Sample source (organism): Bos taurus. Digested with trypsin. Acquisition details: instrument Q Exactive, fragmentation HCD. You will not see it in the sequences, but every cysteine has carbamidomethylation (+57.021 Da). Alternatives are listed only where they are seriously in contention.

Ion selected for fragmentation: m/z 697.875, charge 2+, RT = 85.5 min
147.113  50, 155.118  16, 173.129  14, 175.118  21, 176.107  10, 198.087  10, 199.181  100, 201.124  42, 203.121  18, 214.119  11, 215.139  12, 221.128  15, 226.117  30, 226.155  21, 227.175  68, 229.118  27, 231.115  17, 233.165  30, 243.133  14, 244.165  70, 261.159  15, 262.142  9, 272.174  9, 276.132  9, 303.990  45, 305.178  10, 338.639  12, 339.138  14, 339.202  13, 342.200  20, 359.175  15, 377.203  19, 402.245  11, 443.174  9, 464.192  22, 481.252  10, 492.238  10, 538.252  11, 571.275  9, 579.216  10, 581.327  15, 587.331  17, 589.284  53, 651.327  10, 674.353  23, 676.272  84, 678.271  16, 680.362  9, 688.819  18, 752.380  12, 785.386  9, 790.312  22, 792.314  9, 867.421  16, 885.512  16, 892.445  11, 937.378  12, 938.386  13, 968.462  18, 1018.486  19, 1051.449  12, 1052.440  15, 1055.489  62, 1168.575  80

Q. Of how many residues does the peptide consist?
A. Its length is 12 residues.

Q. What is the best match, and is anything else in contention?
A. LILSTDTLDEFK (firm)

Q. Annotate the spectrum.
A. {"199.18": "a2", "1168.58": "y10", "227.18": "b2", "1055.49": "y9", "147.11": "y1", "968.46": "y8", "752.38": "y6", "538.25": "y4"}

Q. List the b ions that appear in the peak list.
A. b2.

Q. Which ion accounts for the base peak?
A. The identity of the m/z 199.181 peak is a2: the first 2 residues (LI), charge 1+, minus CO.

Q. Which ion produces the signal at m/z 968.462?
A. At m/z 968.462: y8, corresponding to the last 8 residues (TDTLDEFK), charge 1+.

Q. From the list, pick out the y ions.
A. y1, y4, y6, y8, y9 and y10.